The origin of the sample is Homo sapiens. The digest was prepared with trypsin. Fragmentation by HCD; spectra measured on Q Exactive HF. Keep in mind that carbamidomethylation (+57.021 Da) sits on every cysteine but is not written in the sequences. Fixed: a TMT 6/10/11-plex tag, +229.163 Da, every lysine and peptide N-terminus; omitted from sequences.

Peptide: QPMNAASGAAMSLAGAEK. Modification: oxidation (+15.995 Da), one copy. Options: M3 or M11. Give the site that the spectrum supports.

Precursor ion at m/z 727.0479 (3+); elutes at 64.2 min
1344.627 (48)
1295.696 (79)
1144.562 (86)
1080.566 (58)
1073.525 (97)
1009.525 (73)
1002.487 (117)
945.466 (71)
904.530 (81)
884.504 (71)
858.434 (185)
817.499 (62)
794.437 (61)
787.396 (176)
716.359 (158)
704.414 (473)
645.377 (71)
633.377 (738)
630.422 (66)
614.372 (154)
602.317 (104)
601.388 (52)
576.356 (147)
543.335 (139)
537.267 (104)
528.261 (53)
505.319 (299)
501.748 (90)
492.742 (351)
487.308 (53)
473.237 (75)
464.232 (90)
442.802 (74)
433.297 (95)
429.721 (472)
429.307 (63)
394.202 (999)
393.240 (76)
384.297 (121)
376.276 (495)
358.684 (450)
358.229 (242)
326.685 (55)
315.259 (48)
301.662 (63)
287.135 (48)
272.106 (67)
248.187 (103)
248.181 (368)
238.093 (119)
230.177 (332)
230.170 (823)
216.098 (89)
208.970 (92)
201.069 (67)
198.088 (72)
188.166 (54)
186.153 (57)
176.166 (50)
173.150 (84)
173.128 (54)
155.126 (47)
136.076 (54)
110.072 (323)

The peptide is QPM(+15.99)NAASGAAMSLAGAEK; the site is M3. A fit to b4 at 716.359, b5 at 787.396 and b6 at 858.434 is obtained with M3 and not with M11.

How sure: 99%
Ions assigned: {"198.088": "internal ASG-H2O", "216.098": "internal ASG", "230.170": "tag ion", "287.135": "internal AASG", "358.229": "b1", "376.276": "y1", "487.308": "y2-H2O", "505.319": "y2", "576.356": "y3", "602.317": "b3", "633.377": "y4", "704.414": "y5", "716.359": "b4", "787.396": "b5", "794.437": "b6-CH4SO", "817.499": "y6", "858.434": "b6", "904.530": "y7", "945.466": "b7", "1002.487": "b8", "1009.525": "b9-CH4SO", "1073.525": "b9", "1080.566": "b10-CH4SO", "1144.562": "b10", "1344.627": "b12-H2O"}